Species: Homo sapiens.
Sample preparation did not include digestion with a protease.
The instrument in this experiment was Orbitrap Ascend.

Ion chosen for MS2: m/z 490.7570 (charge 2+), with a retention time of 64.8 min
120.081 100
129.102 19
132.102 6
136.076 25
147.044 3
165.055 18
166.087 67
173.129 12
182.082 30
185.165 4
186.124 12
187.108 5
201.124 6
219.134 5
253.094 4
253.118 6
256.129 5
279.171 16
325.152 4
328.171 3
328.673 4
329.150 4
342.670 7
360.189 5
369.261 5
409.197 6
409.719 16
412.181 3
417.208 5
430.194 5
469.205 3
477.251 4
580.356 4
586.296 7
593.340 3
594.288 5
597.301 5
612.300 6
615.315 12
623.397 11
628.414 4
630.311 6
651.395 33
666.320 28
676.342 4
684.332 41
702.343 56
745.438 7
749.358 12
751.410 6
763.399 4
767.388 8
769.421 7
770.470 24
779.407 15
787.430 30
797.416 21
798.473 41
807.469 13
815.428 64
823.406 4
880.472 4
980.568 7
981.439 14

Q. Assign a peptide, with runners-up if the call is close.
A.
- GKSSGPTSLF 0.99

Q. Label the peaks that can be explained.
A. 120.081: Imm-F, 166.087: y_1, 173.129: int SL-CO, 186.124: b_2, 201.124: int SL, 256.129: b_3-NH3, 279.171: y_2, 342.670: b_8-H2O 2+, 360.189: b_4, 417.208: b_5, 597.301: b_7-H2O, 615.315: b_7, 684.332: b_8-H2O, 702.343: b_8, 787.430: a_9, 797.416: b_9-H2O, 815.428: b_9

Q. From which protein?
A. Heterogeneous nuclear ribonucleoprotein U (HNRNPU, Q00839), residues 185 to 194.